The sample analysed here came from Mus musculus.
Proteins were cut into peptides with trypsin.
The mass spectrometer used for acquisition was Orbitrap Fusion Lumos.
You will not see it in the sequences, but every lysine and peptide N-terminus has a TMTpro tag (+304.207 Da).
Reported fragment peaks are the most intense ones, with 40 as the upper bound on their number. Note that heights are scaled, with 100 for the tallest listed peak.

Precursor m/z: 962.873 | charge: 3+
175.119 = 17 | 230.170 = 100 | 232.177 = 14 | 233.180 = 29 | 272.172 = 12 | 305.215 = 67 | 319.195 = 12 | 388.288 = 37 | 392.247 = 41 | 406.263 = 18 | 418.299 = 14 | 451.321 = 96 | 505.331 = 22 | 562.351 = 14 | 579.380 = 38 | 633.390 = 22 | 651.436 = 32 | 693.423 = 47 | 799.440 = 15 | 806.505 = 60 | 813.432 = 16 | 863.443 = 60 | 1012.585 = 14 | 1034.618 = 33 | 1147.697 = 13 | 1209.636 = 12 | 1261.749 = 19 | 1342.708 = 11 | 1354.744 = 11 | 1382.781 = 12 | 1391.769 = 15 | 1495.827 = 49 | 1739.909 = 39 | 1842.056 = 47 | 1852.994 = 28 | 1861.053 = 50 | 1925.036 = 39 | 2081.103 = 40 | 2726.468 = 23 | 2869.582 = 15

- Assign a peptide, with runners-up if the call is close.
  SLQDDSKNENLLDLNQK
Match probability: 99%

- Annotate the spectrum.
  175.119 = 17 [unknown] | 230.170 = 100 [unknown] | 232.177 = 14 [unknown] | 233.180 = 29 [unknown] | 272.172 = 12 [unknown] | 305.215 = 67 [cleaved tag] | 319.195 = 12 [unknown] | 388.288 = 37 [unknown] | 392.247 = 41 [b1] | 406.263 = 18 [unknown] | 418.299 = 14 [unknown] | 451.321 = 96 [y1] | 505.331 = 22 [b2] | 562.351 = 14 [y2-NH3] | 579.380 = 38 [y2] | 633.390 = 22 [b3] | 651.436 = 32 [unknown] | 693.423 = 47 [y3] | 799.440 = 15 [unknown] | 806.505 = 60 [y4] | 813.432 = 16 [b9++] | 863.443 = 60 [b5] | 1012.585 = 14 [y12++] | 1034.618 = 33 [y6] | 1147.697 = 13 [y7] | 1209.636 = 12 [b16-H2O++] | 1261.749 = 19 [y8] | 1342.708 = 11 [unknown] | 1354.744 = 11 [unknown] | 1382.781 = 12 [b7] | 1391.769 = 15 [unknown] | 1495.827 = 49 [unknown] | 1739.909 = 39 [b10] | 1842.056 = 47 [unknown] | 1852.994 = 28 [b11] | 1861.053 = 50 [unknown] | 1925.036 = 39 [unknown] | 2081.103 = 40 [b13] | 2726.468 = 23 [unknown] | 2869.582 = 15 [unknown]

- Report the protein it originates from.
  Bridge-like lipid transfer protein family member 2 (Bltp2, Q5SYL3), residues 1841 to 1857.

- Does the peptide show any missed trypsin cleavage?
  1 left uncut: after K7.